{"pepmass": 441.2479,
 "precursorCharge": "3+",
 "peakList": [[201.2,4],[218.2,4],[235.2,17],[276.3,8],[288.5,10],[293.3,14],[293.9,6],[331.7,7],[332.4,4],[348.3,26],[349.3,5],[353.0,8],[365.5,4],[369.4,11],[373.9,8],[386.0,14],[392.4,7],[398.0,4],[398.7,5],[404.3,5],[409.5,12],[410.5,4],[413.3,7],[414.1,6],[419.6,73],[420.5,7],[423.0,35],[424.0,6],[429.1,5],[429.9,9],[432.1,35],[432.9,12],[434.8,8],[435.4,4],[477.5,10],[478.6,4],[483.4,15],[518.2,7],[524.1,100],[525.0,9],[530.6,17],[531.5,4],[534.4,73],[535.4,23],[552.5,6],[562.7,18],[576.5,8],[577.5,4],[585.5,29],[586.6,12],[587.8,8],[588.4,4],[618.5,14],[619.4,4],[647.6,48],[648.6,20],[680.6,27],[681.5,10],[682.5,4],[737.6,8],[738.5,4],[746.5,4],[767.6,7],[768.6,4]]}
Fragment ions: 288.5 is y2 | 585.5 is y5 | 293.3 is y5++ | 386.0 is y7++ | 524.1 is y9++ | 276.3 is b2 | 552.5 is b4 | 737.6 is b6 | 369.4 is b6++ | 534.4 is b4-H2O | 535.4 is b4-H2O isotope | 586.6 is y5 isotope | 738.5 is b6 isotope
Best candidate: FKFEGKPAELR - 80%

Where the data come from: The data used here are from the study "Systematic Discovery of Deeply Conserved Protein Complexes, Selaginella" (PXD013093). The analysed material came from Selaginella moellendorffii. Sample conditions: run type: fraction series; material: green tissue; extract: native protein extract, size exclusion chromatography; fraction: SEC fraction 23. The proteins had been digested by trypsin. Tandem mass spectra were obtained on Orbitrap Fusion Lumos. Expect fragment mass errors of up to 0.5 m/z.